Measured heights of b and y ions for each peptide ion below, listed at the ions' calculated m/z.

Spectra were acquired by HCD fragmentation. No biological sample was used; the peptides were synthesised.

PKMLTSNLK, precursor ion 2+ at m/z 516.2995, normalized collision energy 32
1) 147.113,14 y1
2) 226.155,42 b2
3) 260.197,5 y2
4) 357.195,16 b3
5) 374.240,5 y3
6) 461.272,10 y4
7) 467.773,32 y8^2+
8) 470.280,4 b4
9) 562.320,24 y5
10) 571.327,1 b5
11) 658.359,2 b6
12) 675.404,34 y6
13) 772.402,5 b7
14) 806.444,100 y7
15) 885.486,4 b8
16) 934.539,20 y8

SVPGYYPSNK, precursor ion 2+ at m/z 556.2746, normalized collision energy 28
1) 147.113,2 y1
2) 187.108,4 b2
3) 445.241,10 y4
4) 463.224,100 y8^2+
5) 608.304,5 y5
6) 771.367,5 y6
7) 828.389,12 y7
8) 925.441,18 y8

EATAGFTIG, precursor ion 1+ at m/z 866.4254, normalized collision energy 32
1) 189.123,42 y2
2) 201.087,48 b2
3) 290.171,32 y3
4) 302.135,98 b3
5) 373.172,40 b4
6) 430.193,100 b5
7) 437.239,14 y4
8) 577.262,48 b6
9) 678.309,42 b7

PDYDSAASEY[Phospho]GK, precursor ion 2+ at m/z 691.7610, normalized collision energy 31
1) 147.113,11 y1
2) 204.134,11 y2
3) 213.087,100 b2
4) 376.150,25 b3
5) 447.164,42 y3
6) 491.177,56 b4
7) 576.207,18 y4
8) 578.209,11 b5
9) 649.246,7 b6
10) 663.239,64 y5
11) 720.284,7 b7
12) 734.276,64 y6
13) 805.313,37 y7
14) 892.345,71 y8
15) 936.358,2 b9
16) 1007.372,49 y9
17) 1170.435,66 y10
18) 1285.462,43 y11

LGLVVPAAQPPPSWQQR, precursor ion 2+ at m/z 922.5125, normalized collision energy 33
1) 171.113,2 b2
2) 175.119,2 y1
3) 284.197,26 b3
4) 303.178,1 y2
5) 383.265,27 b4
6) 431.236,2 y3
7) 482.334,5 b5
8) 498.257,10 y8^2+
9) 681.849,7 y12^2+
10) 704.347,2 y5
11) 721.461,1 b8
12) 731.383,2 y13^2+
13) 801.400,4 y6
14) 849.519,2 b9
15) 898.453,12 y7
16) 995.506,100 y8
17) 1123.564,9 y9
18) 1194.601,7 y10
19) 1265.639,5 y11
20) 1362.691,82 y12
21) 1461.760,5 y13

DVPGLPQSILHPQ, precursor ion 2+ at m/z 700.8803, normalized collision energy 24
1) 215.103,1 b2
2) 244.129,2 y2
3) 369.177,3 b4
4) 460.253,4 y8^2+
5) 482.261,8 b5
6) 593.833,100 y11^2+
7) 919.500,21 y8
8) 1186.658,2 y11

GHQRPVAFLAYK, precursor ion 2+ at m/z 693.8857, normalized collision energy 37
1) 147.113,76 y1
2) 195.088,32 b2
3) 310.176,68 y2
4) 323.146,8 b3
5) 338.188,7 b6^2+
6) 373.706,51 b7^2+
7) 381.213,28 y3
8) 447.241,100 b8^2+
9) 479.247,20 b4
10) 494.297,8 y4
11) 503.783,37 b9^2+
12) 539.301,17 b10^2+
13) 675.369,9 b6
14) 746.406,41 b7
15) 893.474,84 b8
16) 908.524,5 y8
17) 1006.558,39 b9
18) 1064.625,4 y9
19) 1077.595,59 b10
20) 1192.684,6 y10
21) 1240.659,7 b11

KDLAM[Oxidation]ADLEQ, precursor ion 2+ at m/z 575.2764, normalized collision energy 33
1) 147.076,100 y1
2) 244.129,5 b2
3) 276.119,6 y2
4) 288.147,3 b5^2+
5) 323.665,1 b6^2+
6) 357.213,6 b3
7) 381.179,6 b7^2+
8) 389.203,2 y3
9) 428.250,6 b4
10) 575.286,8 b5
11) 646.323,6 b6
12) 761.350,24 b7
13) 874.434,14 b8
14) 1003.477,14 b9

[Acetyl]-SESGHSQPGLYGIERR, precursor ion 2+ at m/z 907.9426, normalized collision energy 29
1) 130.050,2 b1
2) 175.119,70 y1
3) 331.220,52 y2
4) 540.205,39 b5
5) 627.237,31 b6
6) 630.368,6 y5
7) 638.344,14 y11^2+
8) 706.873,27 y12^2+
9) 735.384,19 y13^2+
10) 755.295,60 b7
11) 778.900,100 y14^2+
12) 820.887,6 b15^2+
13) 843.421,12 y15^2+
14) 1022.454,10 b10
15) 1060.590,35 y9
16) 1185.517,6 b11
17) 1242.539,5 b12
18) 1275.680,12 y11
19) 1355.623,5 b13
20) 1484.665,15 b14
21) 1640.766,15 b15

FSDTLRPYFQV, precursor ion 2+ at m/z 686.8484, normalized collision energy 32
1) 118.086,15 y1
2) 235.108,49 b2
3) 246.145,25 y2
4) 350.135,18 b3
5) 360.687,2 b6^2+
6) 393.213,8 y3
7) 409.214,5 b7^2+
8) 451.182,15 b4
9) 490.745,10 b8^2+
10) 564.280,18 b9^2+
11) 628.309,7 b10^2+
12) 653.329,22 y5
13) 720.367,100 b6
14) 809.430,42 y6
15) 817.420,3 b7
16) 922.515,38 y7
17) 980.484,81 b8
18) 1023.562,40 y8
19) 1127.552,91 b9
20) 1138.589,81 y9
21) 1225.621,45 y10
22) 1255.611,18 b10

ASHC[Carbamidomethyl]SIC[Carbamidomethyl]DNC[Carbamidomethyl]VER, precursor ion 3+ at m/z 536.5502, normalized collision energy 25
1) 159.076,2 b2
2) 175.119,30 y1
3) 202.119,1 y3^2+
4) 272.103,6 b5^2+
5) 282.134,17 y4^2+
6) 296.135,8 b3
7) 304.162,63 y2
8) 328.645,21 b6^2+
9) 339.155,14 y5^2+
10) 396.669,11 y6^2+
11) 403.230,98 y3
12) 408.660,22 b7^2+
13) 456.166,11 b4
14) 466.173,27 b8^2+
15) 476.684,76 y7^2+
16) 523.195,29 b9^2+
17) 533.226,3 y8^2+
18) 543.198,52 b5
19) 563.261,100 y4
20) 603.210,38 b10^2+
21) 656.282,80 b6
22) 656.758,2 y10^2+
23) 677.304,63 y5
24) 717.266,2 b12^2+
25) 725.287,4 y11^2+
26) 768.803,3 y12^2+
27) 792.331,95 y6
28) 816.313,19 b7
29) 931.340,18 b8
30) 952.361,65 y7
31) 1045.383,9 b9
32) 1205.413,1 b10